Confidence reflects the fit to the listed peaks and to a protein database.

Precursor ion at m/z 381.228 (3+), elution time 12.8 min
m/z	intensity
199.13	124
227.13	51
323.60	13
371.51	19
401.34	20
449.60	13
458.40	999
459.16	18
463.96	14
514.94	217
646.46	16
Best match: LINERGNVVK
ID confidence: fairly confident
Matched intensity: 92%; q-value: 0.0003; From protein: Protein AroA(G) (aroA, P39912); Residues: 23-32; Stretches of unproven order: N3-K10
Fragment assignments:
199.13  a2
227.13  b2
458.40  y8^2
514.94  y9^2

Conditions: Organism(s): Bacillus subtilis subsp. subtilis str. 168. The sample: strain: 168 trp+; material: cells (intracellular proteins); extract: Lys-C digest; method: LTQ Orbitrap Elite, CID. Fragmentation type: CID. Low-resolution MS/MS; allow 0.5 m/z on fragment masses.